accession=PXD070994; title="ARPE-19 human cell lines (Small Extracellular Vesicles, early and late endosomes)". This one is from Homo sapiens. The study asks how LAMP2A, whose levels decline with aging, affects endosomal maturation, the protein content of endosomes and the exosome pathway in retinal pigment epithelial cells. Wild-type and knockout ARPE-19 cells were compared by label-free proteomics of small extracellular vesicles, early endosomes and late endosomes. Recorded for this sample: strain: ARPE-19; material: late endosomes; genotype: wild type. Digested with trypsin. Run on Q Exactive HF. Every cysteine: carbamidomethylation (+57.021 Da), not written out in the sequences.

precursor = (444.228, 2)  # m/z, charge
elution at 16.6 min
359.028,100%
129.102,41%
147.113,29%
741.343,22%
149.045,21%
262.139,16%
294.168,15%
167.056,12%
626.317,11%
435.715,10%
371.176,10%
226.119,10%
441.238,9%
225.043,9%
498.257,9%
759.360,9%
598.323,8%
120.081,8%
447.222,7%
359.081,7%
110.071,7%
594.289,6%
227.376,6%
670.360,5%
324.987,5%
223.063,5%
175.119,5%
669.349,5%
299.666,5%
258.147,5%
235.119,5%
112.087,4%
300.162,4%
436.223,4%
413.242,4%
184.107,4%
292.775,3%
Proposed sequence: RHFGQDK
Conf.: 0.95
Also possible: none found
PTMs: none | Elemental formula: C38H58N14O11 | Calculated monoisotopic mass: 886.4409 Da | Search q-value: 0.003 | Protein match: 17-beta-hydroxysteroid dehydrogenase type 2 (HSD17B2, P37059) | Measured neutral mass: 886.441 Da
Interpreted peaks:
147.113: y1
262.139: y2
447.222: y4
594.289: y5
294.168: b2
441.238: b3
498.257: b4
626.317: b5
741.343: b6
371.176: b6(2+)
129.102: y1-H2O
413.242: a3
598.323: a5
435.715: p-NH3(2+)
110.071: immonium H
112.087: immonium R-NH3
120.081: immonium F